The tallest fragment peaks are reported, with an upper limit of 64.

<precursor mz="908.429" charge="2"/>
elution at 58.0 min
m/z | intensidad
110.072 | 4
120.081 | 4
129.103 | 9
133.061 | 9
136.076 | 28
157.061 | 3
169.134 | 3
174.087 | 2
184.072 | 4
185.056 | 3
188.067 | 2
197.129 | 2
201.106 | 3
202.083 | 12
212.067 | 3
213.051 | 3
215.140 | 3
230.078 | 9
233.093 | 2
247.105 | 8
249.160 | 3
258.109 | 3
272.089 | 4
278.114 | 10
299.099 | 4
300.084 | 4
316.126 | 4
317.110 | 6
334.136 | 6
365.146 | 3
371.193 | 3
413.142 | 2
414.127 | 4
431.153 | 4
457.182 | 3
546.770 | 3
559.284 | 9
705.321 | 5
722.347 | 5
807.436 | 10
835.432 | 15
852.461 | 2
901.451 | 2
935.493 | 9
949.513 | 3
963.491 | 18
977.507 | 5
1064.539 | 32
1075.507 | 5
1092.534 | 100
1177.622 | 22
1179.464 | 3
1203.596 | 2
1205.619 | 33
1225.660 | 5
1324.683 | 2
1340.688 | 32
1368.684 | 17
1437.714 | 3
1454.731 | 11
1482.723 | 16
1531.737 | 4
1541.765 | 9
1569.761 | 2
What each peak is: y1 +N (133.06), y2 +N (247.11), y3 +S (334.14), b5 (559.28), b6 +Y (722.35), b7 +L (835.43), b8 +Q (963.49), b9 +E (1092.53), b9²⁺ (546.77), b10 +I (1205.62), b11 +Y (1368.68), b12 +N (1482.72), b13 +S (1569.76), y2-NH3 (230.08), y3-H2O (316.13), y3-NH3 (317.11), y4-NH3 (431.15), b2-H2O (185.06), b3-H2O (272.09), b6-NH3 (705.32), b9-NH3 (1075.51), a7 (807.44), a8 (935.49), a9 (1064.54), a10 (1177.62), a11 (1340.69), a12 (1454.73), a13 (1541.77), int(NS-CO) (174.09), int(NS-H2O) (184.07), int(NS) (202.08), int(QE) (258.11), int(YN) (278.11), int(YNS) (365.15), int(LQE) (371.19), imm(Y) (136.08)
Sequence: DSSIRYLQEIYNSNN (confidence 0.99)
PTMs: none | Chemical formula: C77H118N22O29 | Explained intensity: 83% | Protein match: Fibrinogen gamma chain (FGG, P02679) | Organism: Homo sapiens | Order taken from the database: D1-R5

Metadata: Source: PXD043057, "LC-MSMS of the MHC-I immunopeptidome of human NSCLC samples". The biological source of the sample is Homo sapiens. Conditions of this sample: material: lung tumor tissue; clinical group: non-small cell lung carcinoma; extract: MHC class I immunoprecipitation (W6/32), eluted peptides. Undigested sample; no protease applied. Measured on orbitrap.